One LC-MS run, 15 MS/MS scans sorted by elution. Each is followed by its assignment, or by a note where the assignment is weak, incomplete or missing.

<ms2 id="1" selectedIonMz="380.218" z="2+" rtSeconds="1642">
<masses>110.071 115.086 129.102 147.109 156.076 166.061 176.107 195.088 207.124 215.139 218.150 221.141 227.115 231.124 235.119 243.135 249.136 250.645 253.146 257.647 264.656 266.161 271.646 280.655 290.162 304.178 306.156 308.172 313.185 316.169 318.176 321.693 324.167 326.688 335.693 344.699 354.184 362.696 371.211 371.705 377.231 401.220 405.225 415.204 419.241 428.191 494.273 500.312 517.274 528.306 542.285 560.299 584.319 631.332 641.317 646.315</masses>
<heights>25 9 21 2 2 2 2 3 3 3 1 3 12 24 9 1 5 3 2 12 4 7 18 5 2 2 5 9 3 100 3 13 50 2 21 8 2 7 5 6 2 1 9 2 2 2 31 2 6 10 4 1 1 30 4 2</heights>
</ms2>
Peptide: KHGLPHA
Confidence in the match: 0.98
Calculated mass: 758.4188 Da
Neutral mass: 758.421 Da
Cleavage: one end was not made by the enzyme
Peak annotations: 110.071 immonium H, 195.088 internal HG, 207.124 internal PH-CO, 227.115 y2, 235.119 internal PH, 249.136 b2-NH3, 266.161 b2, 306.156 b3-NH3, 308.172 internal HGL, 316.169 y6²⁺, 324.167 y3, 326.688 b6-H2O²⁺, 335.693 b6²⁺, 371.211 precursor-H2O²⁺, 371.705 precursor-NH3²⁺, 405.225 internal HGLP, 419.241 b4-NH3, 494.273 y5, 631.332 y6

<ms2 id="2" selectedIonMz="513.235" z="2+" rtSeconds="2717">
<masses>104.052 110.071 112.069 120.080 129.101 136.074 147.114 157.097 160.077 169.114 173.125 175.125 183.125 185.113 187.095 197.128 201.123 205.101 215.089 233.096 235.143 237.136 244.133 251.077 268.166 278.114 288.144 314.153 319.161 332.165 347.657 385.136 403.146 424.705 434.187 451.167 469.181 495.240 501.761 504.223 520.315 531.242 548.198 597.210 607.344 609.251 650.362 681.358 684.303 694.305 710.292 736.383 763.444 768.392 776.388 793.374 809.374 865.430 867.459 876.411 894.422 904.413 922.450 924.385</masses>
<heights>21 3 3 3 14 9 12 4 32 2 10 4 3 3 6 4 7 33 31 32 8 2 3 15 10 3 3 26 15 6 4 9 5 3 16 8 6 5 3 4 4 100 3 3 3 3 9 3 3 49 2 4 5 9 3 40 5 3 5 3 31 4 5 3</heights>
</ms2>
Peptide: MTVYPN[Deamidated]GDK
Confidence in the match: 0.99
Calculated mass: 1024.4535 Da
Neutral mass: 1024.455 Da
Peak annotations: 104.052 immonium M, 129.101 y1-H2O, 136.074 immonium Y, 147.114 y1, 201.123 internal TV, 205.101 a2, 215.089 b2-H2O, 233.096 b2, 244.133 y2-H2O, 314.153 b3-H2O, 319.161 y3, 332.165 b3, 347.657 y6²⁺, 385.136 internal PN[Deamidated]GD, 434.187 y4, 531.242 y5, 694.305 y6, 793.374 y7, 876.411 y8-H2O, 894.422 y8

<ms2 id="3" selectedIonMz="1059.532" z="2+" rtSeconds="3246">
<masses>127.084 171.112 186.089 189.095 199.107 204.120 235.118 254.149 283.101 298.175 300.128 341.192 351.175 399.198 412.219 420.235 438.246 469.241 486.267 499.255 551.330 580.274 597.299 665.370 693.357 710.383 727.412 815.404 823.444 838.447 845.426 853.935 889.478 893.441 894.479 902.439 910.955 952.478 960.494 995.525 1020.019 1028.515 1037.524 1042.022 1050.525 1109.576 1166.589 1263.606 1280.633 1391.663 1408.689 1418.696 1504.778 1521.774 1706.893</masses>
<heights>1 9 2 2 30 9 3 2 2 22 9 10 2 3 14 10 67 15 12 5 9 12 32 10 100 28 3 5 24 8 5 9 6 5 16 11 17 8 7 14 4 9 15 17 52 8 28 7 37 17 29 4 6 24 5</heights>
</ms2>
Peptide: [Delta:H(2)C(2)]-TAVNGQLQNGNTAGTNLPHGK
Confidence in the match: 0.85
Calculated mass: 2117.0614 Da
Neutral mass: 2117.049 Da
Peak annotations: 171.112 a2, 186.089 internal GQ, 199.107 b2, 235.118 internal PH, 298.175 b3, 300.128 internal NGQ, 341.192 y3, 399.198 internal VNGQ, 412.219 b4, 420.235 y4-H2O, 438.246 y4, 469.241 b5, 551.330 y5, 580.274 b6-NH3, 597.299 b6, 665.370 y6, 693.357 b7-NH3, 710.383 b7, 823.444 y8, 838.447 b8, 845.426 y17-NH3²⁺, 853.935 y17²⁺, 894.479 y9, 902.439 y18-NH3²⁺, 910.955 y18²⁺, 952.478 b9, 960.494 y19²⁺, 995.525 y10, 1050.525 precursor-H2O²⁺, 1109.576 y11, 1166.589 y12, 1263.606 y13-NH3, 1280.633 y13, 1391.663 y14-NH3, 1408.689 y14, 1521.774 y15

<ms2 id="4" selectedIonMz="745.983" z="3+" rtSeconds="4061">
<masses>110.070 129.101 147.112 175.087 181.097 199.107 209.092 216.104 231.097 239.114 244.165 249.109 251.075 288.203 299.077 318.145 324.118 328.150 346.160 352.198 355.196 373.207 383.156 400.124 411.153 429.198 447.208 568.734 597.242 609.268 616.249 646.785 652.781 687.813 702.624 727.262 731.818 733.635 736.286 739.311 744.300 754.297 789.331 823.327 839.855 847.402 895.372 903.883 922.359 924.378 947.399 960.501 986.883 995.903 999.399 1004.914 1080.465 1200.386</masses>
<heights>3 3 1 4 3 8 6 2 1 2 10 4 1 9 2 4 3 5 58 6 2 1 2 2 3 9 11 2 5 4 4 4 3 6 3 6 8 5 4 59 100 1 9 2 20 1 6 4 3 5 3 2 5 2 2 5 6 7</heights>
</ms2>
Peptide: QPDSQTDSASHGVTSVC[Methylthio]DEPK via the M+2 peak
Confidence in the match: 0.99
Calculated mass: 2232.9263 Da
Neutral mass: 2234.927 Da (M+2 peak)
Peak annotations: 110.070 immonium H, 129.101 y1-H2O, 147.112 y1, 209.092 b2-NH3, 244.165 y2, 324.118 b3-NH3, 355.196 y3-H2O, 373.207 y3, 411.153 b4-NH3, 568.734 b11-H2O²⁺, 597.242 b12-H2O²⁺, 609.268 y11²⁺, 652.781 y12²⁺, 702.624 y20³⁺, 731.818 y14²⁺, 739.311 precursor-H2O³⁺, 754.297 b7-H2O, 789.331 y15²⁺, 823.327 y7, 839.855 y16²⁺, 895.372 y17-NH3²⁺, 903.883 y17²⁺, 922.359 b18-H2O²⁺, 924.378 y8, 947.399 y18²⁺, 986.883 b19-H2O²⁺, 999.399 b10-H2O, 1004.914 y19²⁺, 1080.465 y10

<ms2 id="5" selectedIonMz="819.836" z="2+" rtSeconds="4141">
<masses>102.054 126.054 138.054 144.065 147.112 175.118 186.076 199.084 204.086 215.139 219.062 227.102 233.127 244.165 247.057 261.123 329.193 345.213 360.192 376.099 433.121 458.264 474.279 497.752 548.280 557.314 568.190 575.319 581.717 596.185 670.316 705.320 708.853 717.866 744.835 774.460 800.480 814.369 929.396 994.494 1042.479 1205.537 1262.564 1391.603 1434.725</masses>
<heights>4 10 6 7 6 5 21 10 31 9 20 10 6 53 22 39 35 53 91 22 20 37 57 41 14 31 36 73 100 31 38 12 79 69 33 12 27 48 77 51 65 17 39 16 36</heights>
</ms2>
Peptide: C[Methylthio]PEGYIDGSPDEPGR via the M+1 peak
Confidence in the match: 0.99
Calculated mass: 1636.6498 Da
Neutral mass: 1637.657 Da (M+1 peak)
Peak annotations: 102.054 immonium E, 175.118 y1, 219.062 a2, 247.057 b2, 329.193 y3, 376.099 b3, 433.121 b4, 568.190 a5, 596.185 b5, 670.316 y6, 744.835 y14²⁺, 814.369 y8, 929.396 y9, 1042.479 y10, 1205.537 y11, 1262.564 y12, 1391.603 y13

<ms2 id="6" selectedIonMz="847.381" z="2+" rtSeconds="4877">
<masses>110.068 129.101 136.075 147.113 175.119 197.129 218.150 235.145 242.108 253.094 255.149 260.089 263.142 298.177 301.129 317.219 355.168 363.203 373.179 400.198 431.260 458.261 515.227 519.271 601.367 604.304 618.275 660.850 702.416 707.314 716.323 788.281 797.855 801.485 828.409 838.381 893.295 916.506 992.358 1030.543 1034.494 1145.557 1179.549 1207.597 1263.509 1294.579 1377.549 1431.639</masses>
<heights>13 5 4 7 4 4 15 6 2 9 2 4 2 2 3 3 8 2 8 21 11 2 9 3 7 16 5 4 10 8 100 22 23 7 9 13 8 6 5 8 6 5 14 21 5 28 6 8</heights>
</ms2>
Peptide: VYHDC[Methylthio]NDVTGLGGVAK
Confidence in the match: 0.90
Calculated mass: 1692.7600 Da
Neutral mass: 1692.747 Da
Peak annotations: 129.101 y1-H2O, 136.075 immonium Y, 147.113 y1, 218.150 y2, 235.145 a2, 253.094 internal HD, 263.142 b2, 301.129 internal YH, 317.219 y3, 400.198 b3, 431.260 y5, 515.227 b4, 601.367 y7, 702.416 y8, 707.314 y14-H2O²⁺, 716.323 y14²⁺, 797.855 y15²⁺, 801.485 y9, 838.381 precursor-H2O²⁺, 893.295 b7, 916.506 y10, 992.358 b8, 1030.543 y11, 1179.549 y12, 1263.509 b11, 1294.579 y13, 1377.549 b13, 1431.639 y14

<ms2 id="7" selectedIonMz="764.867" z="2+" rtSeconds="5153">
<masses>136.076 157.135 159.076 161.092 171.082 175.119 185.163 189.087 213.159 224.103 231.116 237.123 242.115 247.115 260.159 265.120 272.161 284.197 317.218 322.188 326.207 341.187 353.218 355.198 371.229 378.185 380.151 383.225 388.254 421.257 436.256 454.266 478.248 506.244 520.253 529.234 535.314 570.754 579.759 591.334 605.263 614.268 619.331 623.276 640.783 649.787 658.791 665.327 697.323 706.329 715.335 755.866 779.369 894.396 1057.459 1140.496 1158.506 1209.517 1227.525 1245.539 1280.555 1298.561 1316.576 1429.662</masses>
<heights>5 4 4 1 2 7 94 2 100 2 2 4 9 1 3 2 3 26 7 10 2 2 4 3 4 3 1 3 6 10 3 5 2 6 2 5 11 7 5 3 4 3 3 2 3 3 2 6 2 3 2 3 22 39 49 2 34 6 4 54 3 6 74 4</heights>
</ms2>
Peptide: VLASTYDNEDVFR
Confidence in the match: 0.99
Calculated mass: 1527.7205 Da
Neutral mass: 1527.719 Da
Cleavage: one end was not made by the enzyme
Peak annotations: 136.076 immonium Y, 159.076 internal AS, 161.092 internal ST-CO, 175.119 y1, 185.163 a2, 189.087 internal ST, 213.159 b2, 237.123 internal TY-CO, 265.120 internal TY, 272.161 internal LAS, 284.197 b3, 322.188 y2, 353.218 b4-H2O, 371.229 b4, 421.257 y3, 454.266 b5-H2O, 529.234 y8²⁺, 570.754 y9-H2O²⁺, 579.759 y9²⁺, 614.268 y10-H2O²⁺, 623.276 y10²⁺, 649.787 y11-H2O²⁺, 658.791 y11²⁺, 665.327 y5, 706.329 y12-H2O²⁺, 715.335 y12²⁺, 755.866 precursor-H2O²⁺, 779.369 y6, 894.396 y7, 1057.459 y8, 1140.496 y9-H2O, 1158.506 y9, 1227.525 y10-H2O, 1245.539 y10, 1298.561 y11-H2O, 1316.576 y11, 1429.662 y12

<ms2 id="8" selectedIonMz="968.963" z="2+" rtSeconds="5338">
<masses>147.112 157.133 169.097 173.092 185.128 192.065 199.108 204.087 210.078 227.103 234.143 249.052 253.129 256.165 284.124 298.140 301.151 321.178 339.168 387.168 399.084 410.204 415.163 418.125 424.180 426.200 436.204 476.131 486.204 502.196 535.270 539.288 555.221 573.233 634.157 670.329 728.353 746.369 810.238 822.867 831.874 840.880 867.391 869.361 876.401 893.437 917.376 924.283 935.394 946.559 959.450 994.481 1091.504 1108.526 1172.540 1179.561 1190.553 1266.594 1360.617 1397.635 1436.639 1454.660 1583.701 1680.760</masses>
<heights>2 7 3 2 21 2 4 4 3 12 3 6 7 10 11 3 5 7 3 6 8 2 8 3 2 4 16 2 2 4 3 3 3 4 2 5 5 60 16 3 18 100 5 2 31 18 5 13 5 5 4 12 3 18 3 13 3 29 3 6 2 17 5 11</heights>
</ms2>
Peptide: ALAPEGMSANTFPNVDSSK via the M+1 peak
Confidence in the match: 0.99
Calculated mass: 1934.9044 Da
Neutral mass: 1935.911 Da (M+1 peak)
Peak annotations: 147.112 y1, 157.133 a2, 169.097 internal AP, 185.128 b2, 199.108 internal PE-CO, 227.103 internal PE, 234.143 y2, 256.165 b3, 284.124 internal PEG, 298.140 internal APE, 321.178 y3, 415.163 internal PEGM, 426.200 internal PNVD, 436.204 y4, 502.196 internal PEGMS, 535.270 y5, 539.288 b6, 573.233 internal PEGMSA, 670.329 b7, 728.353 y7-H2O, 746.369 y7, 831.874 y16-H2O²⁺, 840.880 y16²⁺, 867.391 y17-H2O²⁺, 876.401 y17²⁺, 893.437 y8, 959.450 precursor-H2O²⁺, 994.481 y9, 1091.504 y10-NH3, 1108.526 y10, 1172.540 b12-H2O, 1179.561 y11, 1190.553 b12, 1266.594 y12, 1397.635 y13, 1436.639 y14-H2O, 1454.660 y14, 1583.701 y15, 1680.760 y16

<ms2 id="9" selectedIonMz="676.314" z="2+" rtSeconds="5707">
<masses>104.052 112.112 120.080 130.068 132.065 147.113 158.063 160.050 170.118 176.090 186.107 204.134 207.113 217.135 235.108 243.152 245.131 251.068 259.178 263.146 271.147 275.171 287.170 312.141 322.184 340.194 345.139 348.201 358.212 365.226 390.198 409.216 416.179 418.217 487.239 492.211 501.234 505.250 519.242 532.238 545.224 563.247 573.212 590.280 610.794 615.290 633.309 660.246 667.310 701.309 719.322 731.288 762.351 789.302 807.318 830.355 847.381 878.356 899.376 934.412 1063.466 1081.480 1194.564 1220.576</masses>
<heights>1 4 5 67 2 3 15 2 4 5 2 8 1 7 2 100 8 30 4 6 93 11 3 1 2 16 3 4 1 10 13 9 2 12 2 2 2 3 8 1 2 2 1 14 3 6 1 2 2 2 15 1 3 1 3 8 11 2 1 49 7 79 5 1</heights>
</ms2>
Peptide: [Delta:H(2)C(2)]-MLFSQEAEDAGK
Confidence in the match: 0.85
Calculated mass: 1350.6126 Da
Neutral mass: 1350.613 Da
Peak annotations: 104.052 immonium M, 120.080 immonium F, 130.068 a1, 147.113 y1, 158.063 b1, 204.134 y2, 207.113 internal FS-CO, 235.108 internal FS, 243.152 a2, 271.147 b2, 275.171 y3, 345.139 internal SQE, 390.198 y4, 416.179 internal SQEA, 418.217 b3, 487.239 b4-H2O, 492.211 internal FSQE, 501.234 y5-H2O, 505.250 b4, 519.242 y5, 532.238 y10-H2O²⁺, 590.280 y6, 633.309 b5, 667.310 precursor-H2O²⁺, 701.309 y7-H2O, 719.322 y7, 762.351 b6, 830.355 y8-NH3, 847.381 y8, 934.412 y9, 1063.466 y10-H2O, 1081.480 y10, 1194.564 y11

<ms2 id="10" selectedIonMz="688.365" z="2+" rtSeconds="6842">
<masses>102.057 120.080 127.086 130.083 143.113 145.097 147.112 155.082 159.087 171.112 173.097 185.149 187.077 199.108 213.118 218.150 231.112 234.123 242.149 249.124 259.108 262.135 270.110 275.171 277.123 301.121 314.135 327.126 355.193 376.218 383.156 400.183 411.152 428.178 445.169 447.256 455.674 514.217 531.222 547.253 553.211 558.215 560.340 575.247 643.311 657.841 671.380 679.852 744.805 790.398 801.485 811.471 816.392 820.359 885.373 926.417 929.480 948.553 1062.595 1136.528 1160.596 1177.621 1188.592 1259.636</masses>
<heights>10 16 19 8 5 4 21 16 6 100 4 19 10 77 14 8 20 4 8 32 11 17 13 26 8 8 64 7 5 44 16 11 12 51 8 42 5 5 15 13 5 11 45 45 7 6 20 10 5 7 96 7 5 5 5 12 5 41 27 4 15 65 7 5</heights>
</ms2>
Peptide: [Delta:H(2)C(2)]-TADNFLQLATGAK
Confidence in the match: 0.65
Neutral mass: 1374.715 Da
Peak annotations: 120.080 immonium F, 147.112 y1, 171.112 a2, 199.108 b2, 218.150 y2, 242.149 internal LQ, 275.171 y3, 314.135 b3, 376.218 y4, 400.183 a4, 411.152 b4-NH3, 428.178 b4, 447.256 y5, 547.253 a5, 558.215 b5-NH3, 560.340 y6, 575.247 b5, 679.852 precursor-NH3²⁺, 801.485 y8, 816.392 b7, 929.480 b8, 948.553 y9, 1062.595 y10, 1160.596 y11-NH3, 1177.621 y11

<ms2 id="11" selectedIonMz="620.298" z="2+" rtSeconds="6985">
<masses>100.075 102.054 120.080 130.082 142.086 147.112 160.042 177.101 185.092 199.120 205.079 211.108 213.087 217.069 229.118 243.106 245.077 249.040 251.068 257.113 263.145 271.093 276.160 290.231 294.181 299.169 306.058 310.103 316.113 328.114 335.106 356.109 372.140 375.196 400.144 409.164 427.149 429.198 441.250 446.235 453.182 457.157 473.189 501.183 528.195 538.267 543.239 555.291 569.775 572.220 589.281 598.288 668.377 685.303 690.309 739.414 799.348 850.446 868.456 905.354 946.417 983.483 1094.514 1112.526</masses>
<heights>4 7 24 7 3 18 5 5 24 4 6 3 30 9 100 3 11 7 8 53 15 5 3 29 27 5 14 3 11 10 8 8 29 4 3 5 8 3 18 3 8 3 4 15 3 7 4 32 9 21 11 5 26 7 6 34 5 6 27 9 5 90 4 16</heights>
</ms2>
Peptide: [Delta:H(2)C(2)]-TEDEALNFFK
Confidence in the match: 0.85
Calculated mass: 1238.5819 Da
Neutral mass: 1238.581 Da
Peak annotations: 100.075 a1, 102.054 immonium E, 120.080 immonium F, 147.112 y1, 229.118 a2, 245.077 internal ED, 257.113 b2, 294.181 y2, 299.169 internal ALN, 316.113 internal DEA, 372.140 b3, 429.198 internal DEAL, 441.250 y3, 473.189 a4, 501.183 b4, 538.267 y4-NH3, 555.291 y4, 572.220 b5, 668.377 y5, 685.303 b6, 739.414 y6, 799.348 b7, 850.446 y7-H2O, 868.456 y7, 946.417 b8, 983.483 y8, 1094.514 y9-H2O, 1112.526 y9

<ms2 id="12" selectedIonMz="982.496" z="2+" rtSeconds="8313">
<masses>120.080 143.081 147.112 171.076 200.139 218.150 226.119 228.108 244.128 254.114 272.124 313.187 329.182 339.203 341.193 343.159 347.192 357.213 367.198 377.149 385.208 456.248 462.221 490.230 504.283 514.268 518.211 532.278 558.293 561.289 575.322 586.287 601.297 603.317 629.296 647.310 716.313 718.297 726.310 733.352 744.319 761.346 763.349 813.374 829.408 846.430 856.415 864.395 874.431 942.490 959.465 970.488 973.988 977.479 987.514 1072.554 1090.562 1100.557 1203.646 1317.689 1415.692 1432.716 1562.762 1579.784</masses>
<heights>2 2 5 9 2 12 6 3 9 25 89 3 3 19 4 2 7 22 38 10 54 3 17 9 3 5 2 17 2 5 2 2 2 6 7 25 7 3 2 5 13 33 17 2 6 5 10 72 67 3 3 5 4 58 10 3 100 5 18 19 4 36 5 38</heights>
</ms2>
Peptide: [Delta:H(2)C(2)]-SGTIFDNILITDSVDEAK
Confidence in the match: 0.85
Calculated mass: 1962.9786 Da
Neutral mass: 1962.977 Da
Peak annotations: 120.080 immonium F, 143.081 a2, 147.112 y1, 171.076 b2, 200.139 y2-H2O, 218.150 y2, 244.128 a3, 254.114 b3-H2O, 272.124 b3, 329.182 y3-H2O, 343.159 internal DNI, 347.192 y3, 357.213 a4, 367.198 b4-H2O, 377.149 internal FDN, 385.208 b4, 456.248 internal DNIL, 462.221 y4, 490.230 internal IFDN, 504.283 a5, 514.268 b5-H2O, 532.278 b5, 561.289 y5, 629.296 b6-H2O, 647.310 b6, 733.352 a7, 744.319 b7-NH3, 761.346 b7, 763.349 y7, 846.430 a8, 856.415 b8-H2O, 864.395 y8, 874.431 b8, 959.465 y9-H2O, 970.488 b9-NH3, 973.988 precursor-NH3²⁺, 977.479 y9, 987.514 b9, 1072.554 y10-H2O, 1090.562 y10, 1203.646 y11, 1317.689 y12, 1415.692 y13-NH3, 1432.716 y13, 1562.762 y14-NH3, 1579.784 y14

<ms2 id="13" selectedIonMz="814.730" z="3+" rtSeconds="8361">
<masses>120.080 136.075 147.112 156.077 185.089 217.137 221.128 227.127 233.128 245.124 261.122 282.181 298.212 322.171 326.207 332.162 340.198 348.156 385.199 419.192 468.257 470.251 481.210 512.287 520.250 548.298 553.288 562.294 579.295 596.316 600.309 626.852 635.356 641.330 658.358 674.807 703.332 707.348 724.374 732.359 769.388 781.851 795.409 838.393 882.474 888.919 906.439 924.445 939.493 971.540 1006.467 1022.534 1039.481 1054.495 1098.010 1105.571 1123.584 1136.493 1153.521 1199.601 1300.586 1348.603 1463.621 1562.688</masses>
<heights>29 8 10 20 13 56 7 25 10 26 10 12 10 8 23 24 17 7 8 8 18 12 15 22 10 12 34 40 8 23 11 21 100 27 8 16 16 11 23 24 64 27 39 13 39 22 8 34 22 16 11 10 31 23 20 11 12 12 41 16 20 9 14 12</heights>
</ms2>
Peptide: MISPYATIVDC[Methylthio]PEFHAALSAEK via the M+3 peak
Confidence in the match: 0.90
Calculated mass: 2438.1320 Da
Neutral mass: 2441.168 Da (M+3 peak)
Peak annotations: 120.080 immonium F, 136.075 immonium Y, 147.112 y1, 217.137 a2, 332.162 b3, 348.156 internal SPY, 419.192 internal SPYA, 600.309 y11²⁺, 674.807 y12²⁺, 703.332 y19³⁺, 781.851 y14²⁺, 838.393 y15²⁺, 888.919 y16²⁺, 924.445 y17²⁺, 1054.495 y19²⁺, 1098.010 y20²⁺, 1199.601 y11, 1348.603 y12, 1463.621 y13, 1562.688 y14

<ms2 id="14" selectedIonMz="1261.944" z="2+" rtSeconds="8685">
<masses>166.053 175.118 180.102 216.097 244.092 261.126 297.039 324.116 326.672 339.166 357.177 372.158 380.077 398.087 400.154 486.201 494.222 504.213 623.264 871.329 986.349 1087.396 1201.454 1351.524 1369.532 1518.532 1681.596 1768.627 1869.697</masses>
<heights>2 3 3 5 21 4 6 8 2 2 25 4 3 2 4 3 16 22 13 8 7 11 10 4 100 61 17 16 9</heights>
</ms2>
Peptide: NELM[Oxidation]C[Methylthio]TSYC[Methylthio]PANSEC[Methylthio]VEGIC[Methylthio]R via the M+1 peak
Confidence in the match: 0.99
Calculated mass: 2520.8713 Da
Neutral mass: 2521.873 Da (M+1 peak)
Peak annotations: 175.118 y1, 216.097 a2, 244.092 b2, 261.126 internal LM[Oxidation], 297.039 internal M[Oxidation]C[Methylthio], 324.116 y2, 339.166 b3-H2O, 357.177 b3, 380.077 internal M[Oxidation]C[Methylthio]T-H2O, 398.087 internal M[Oxidation]C[Methylthio]T, 486.201 b4-H2O, 494.222 y4, 504.213 b4, 623.264 y5, 871.329 y7, 986.349 b8-H2O, 1087.396 y9, 1201.454 y10, 1351.524 y12-H2O, 1369.532 y12, 1518.532 y13, 1681.596 y14, 1768.627 y15

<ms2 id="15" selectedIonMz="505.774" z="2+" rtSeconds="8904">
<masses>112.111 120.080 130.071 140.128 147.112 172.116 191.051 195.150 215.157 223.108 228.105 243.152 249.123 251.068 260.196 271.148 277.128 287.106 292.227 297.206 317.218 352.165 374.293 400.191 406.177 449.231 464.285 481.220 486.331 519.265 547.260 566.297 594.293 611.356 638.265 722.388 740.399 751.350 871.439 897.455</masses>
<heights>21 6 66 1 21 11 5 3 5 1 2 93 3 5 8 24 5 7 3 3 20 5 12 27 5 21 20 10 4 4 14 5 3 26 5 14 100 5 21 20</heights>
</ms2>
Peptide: [Delta:H(2)C(2)]-IMEFFGLK
Confidence in the match: 0.80
Neutral mass: 1009.533 Da
Peak annotations: 112.111 a1, 120.080 immonium F, 147.112 y1, 243.152 a2, 260.196 y2, 271.148 b2, 317.218 y3, 352.165 internal FFG, 400.191 b3, 464.285 y4, 519.265 a4, 547.260 b4, 611.356 y5, 722.388 y6-H2O, 740.399 y6, 751.350 b6, 871.439 y7

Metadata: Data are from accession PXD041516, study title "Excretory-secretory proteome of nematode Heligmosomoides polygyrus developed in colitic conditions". The sample is from Heligmosomoides polygyrus bakeri. Recorded for this sample: material: excretory-secretory products; time: L4 stage (6 days post infection). Proteins were proteolysed with trypsin. Instrument: LTQ Orbitrap Elite.